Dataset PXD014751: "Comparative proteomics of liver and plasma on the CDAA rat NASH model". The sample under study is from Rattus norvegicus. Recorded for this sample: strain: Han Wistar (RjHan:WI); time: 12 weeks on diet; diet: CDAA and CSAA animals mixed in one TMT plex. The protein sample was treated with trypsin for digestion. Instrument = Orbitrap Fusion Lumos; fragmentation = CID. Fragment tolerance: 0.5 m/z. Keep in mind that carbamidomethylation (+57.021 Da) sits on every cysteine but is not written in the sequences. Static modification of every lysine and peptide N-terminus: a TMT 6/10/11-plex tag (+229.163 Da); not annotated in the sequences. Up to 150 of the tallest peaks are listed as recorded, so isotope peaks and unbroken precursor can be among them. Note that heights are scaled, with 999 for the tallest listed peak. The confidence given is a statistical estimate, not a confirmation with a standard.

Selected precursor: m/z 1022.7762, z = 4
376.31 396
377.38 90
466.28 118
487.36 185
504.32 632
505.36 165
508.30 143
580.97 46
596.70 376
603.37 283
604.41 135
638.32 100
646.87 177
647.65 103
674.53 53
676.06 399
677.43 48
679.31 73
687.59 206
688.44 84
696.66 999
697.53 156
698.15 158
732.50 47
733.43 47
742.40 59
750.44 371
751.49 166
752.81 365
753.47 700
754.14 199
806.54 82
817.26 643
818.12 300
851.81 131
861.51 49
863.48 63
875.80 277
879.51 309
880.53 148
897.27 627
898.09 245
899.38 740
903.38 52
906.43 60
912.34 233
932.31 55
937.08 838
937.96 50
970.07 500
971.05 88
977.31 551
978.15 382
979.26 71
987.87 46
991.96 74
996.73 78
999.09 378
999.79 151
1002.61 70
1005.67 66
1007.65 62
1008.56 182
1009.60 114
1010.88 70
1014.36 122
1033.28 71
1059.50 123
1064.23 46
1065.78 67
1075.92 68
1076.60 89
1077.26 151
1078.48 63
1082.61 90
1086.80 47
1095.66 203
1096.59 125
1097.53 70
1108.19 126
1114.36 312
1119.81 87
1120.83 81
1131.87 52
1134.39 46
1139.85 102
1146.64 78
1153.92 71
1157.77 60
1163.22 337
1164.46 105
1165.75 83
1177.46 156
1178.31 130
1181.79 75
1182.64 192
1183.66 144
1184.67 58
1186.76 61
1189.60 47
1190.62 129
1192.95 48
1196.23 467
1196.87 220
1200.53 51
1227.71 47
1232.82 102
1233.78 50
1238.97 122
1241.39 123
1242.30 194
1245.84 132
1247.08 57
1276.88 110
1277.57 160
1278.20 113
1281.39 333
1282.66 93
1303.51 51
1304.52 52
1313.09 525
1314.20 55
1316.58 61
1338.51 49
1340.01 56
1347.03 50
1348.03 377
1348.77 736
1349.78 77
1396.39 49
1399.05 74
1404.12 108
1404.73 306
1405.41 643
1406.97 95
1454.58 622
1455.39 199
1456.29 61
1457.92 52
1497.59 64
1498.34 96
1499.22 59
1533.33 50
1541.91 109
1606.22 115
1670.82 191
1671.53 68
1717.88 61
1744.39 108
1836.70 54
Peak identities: y1 at 376.31 | y1 isotope at 377.38 | b6++ at 466.28 | y2-NH3 at 487.36 | y2 at 504.32 | y2 isotope at 505.36 | b8++ at 596.70 | y3 at 603.37 | y3 isotope at 604.41 | b9++ at 646.87 | b10++ at 696.66 | y10++ at 698.15 | y4-H2O at 732.50 | y4 at 750.44 | y4 isotope at 751.49 | b11++ at 752.81 | b12++ at 817.26 | y5-H2O at 861.51 | y5 at 879.51 | y5 isotope at 880.53 | b13++ at 897.27 | b14++ at 977.31 | y6 at 1008.56 | y6 isotope at 1009.60 | y7 at 1095.66 | y7 isotope at 1096.59 | b17++ at 1119.81 | b18++ at 1177.46 | y8 at 1182.64 | y8 isotope at 1183.66 | b20++ at 1241.39 | b21++ at 1276.88 | y9 at 1281.39 | b23++ at 1348.03 | b24++ at 1404.12 | y15-H2O at 1717.88
Putative IDs: {"SRPVFDFLTVLQCCPTSDGAAAAIVSSEEFVQK": 0.99}
Modified residues: only the fixed ones | Explained intensity: 35% | Bonds covered: 22 of 32 | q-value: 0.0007 | Measured neutral mass: 4087.076 Da